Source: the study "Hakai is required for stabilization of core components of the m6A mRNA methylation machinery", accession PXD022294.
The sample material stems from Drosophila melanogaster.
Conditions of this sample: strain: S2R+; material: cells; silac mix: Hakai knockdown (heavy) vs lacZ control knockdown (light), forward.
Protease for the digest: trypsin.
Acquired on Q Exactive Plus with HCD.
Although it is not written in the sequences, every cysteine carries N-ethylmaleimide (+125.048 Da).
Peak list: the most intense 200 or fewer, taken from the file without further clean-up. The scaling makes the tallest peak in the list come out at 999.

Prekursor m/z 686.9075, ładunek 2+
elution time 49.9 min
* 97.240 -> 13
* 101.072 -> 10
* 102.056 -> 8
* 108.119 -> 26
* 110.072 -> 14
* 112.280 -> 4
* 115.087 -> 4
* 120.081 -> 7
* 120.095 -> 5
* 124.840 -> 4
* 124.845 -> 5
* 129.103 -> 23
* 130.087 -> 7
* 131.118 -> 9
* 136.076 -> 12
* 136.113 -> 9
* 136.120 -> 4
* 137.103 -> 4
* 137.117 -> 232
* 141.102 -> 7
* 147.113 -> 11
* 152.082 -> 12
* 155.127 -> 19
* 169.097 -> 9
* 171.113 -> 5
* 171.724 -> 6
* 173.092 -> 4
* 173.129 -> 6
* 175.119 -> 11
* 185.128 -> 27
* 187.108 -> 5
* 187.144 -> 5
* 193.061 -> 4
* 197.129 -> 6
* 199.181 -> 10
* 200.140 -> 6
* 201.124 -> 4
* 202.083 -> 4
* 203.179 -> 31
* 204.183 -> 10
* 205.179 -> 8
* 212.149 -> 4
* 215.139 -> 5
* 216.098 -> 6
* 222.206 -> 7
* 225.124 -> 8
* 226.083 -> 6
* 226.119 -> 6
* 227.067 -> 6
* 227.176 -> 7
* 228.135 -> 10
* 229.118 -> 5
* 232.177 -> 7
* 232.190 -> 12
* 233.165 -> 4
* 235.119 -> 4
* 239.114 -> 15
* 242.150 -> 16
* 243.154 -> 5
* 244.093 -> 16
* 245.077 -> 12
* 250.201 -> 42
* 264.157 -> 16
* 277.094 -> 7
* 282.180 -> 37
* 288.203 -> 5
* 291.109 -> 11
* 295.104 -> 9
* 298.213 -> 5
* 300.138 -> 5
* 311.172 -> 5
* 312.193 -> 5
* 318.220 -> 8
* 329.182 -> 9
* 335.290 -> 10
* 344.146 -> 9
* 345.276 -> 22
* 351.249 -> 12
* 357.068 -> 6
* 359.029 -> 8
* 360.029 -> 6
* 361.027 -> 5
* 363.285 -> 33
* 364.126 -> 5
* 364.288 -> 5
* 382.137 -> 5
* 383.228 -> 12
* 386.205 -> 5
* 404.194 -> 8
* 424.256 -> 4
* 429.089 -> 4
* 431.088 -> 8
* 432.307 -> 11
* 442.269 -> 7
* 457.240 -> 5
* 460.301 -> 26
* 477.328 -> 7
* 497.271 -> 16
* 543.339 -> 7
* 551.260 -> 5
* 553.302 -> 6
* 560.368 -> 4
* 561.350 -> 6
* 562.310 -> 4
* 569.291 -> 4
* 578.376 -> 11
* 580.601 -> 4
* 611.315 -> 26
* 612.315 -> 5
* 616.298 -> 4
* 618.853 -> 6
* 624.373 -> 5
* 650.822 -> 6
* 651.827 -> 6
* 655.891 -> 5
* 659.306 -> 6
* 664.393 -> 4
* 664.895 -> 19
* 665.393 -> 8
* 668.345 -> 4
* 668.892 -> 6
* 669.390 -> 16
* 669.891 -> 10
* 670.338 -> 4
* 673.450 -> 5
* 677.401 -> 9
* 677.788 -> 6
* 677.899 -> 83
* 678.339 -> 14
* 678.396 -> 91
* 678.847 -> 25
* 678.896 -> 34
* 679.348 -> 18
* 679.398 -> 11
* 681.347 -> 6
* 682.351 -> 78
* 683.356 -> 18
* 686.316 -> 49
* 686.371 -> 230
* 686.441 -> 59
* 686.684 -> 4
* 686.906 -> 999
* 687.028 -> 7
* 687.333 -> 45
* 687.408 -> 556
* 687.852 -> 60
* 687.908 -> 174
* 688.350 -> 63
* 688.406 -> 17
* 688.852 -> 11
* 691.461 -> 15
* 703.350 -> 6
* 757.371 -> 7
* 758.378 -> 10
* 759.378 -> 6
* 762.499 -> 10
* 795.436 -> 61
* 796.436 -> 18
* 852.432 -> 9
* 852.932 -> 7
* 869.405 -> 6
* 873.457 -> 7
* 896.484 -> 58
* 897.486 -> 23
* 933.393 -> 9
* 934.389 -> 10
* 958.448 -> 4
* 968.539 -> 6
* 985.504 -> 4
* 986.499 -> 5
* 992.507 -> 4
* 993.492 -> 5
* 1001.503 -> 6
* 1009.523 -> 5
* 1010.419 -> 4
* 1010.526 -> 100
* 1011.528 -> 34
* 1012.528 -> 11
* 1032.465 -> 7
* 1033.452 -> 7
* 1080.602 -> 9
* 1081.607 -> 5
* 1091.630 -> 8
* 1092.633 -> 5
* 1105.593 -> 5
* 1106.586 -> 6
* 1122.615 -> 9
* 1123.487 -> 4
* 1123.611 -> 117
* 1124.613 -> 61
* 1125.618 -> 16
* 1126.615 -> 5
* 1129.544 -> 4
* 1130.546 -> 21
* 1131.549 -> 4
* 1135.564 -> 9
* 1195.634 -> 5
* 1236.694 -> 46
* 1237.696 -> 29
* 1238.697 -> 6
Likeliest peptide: K(+8.01)LLNTLANNTPR(+10.01) (confident)
Modifications: a heavy SILAC label on K1 and a heavy SILAC label on R12
Formula: C46[13C]12H103N13[15N]6O18
Share of listed intensity explained: 64%
Bonds covered: 11 of 11
Protein match: CP60 (Map60, Q24147)
Position in protein: 169-180
Residues whose order the peaks leave open: none
Annotated peaks: 185.13 y(1)+, 187.14 internal TL-CO, 197.13 internal TL-H2O, 199.18 internal LL-CO, 200.14 internal LN-CO, 215.14 internal TL, 216.10 internal NT, 222.21 a(2)+, 227.18 internal LL, 228.14 internal LN, 232.19 b(2)-H2O+, 250.20 b(2)+, 282.18 y(2)+, 311.17 internal LNT-H2O, 329.18 internal LNT, 335.29 a(3)+, 345.28 b(3)-H2O+, 363.29 b(3)+, 364.29 b(3)+ isotope, 383.23 y(3)+, 442.27 internal LLNT, 460.30 b(4)-NH3+, 477.33 b(4)+, 497.27 y(4)+, 553.30 y(10)-H2O++, 560.37 b(5)-H2O+, 561.35 b(5)-NH3+, 562.31 y(10)++, 578.38 b(5)+, 611.32 y(5)+, 612.32 y(5)+ isotope, 618.85 y(11)++, 673.45 b(6)-H2O+, 677.90 prec-H2O++, 678.40 prec-NH3++, 678.90 prec-NH3++ isotope, 679.40 prec-NH3++ 2nd isotope, 682.35 y(6)+, 683.36 y(6)+ isotope, 686.91 prec++, 687.41 prec++ isotope, 687.91 prec++ 2nd isotope, 688.41 prec++ 3rd isotope, 691.46 b(6)+, 762.50 b(7)+, 795.44 y(7)+, 796.44 y(7)+ isotope, 896.48 y(8)+, 897.49 y(8)+ isotope, 992.51 y(9)-H2O+, 993.49 y(9)-NH3+, 1010.53 y(9)+, 1011.53 y(9)+ isotope, 1012.53 y(9)+ 2nd isotope, 1091.63 b(10)+, 1092.63 b(10)+ isotope, 1105.59 y(10)-H2O+, 1106.59 y(10)-NH3+, 1123.61 y(10)+, 1124.61 y(10)+ isotope, 1125.62 y(10)+ 2nd isotope, 1126.62 y(10)+ 3rd isotope, 1236.69 y(11)+, 1237.70 y(11)+ isotope, 1238.70 y(11)+ 2nd isotope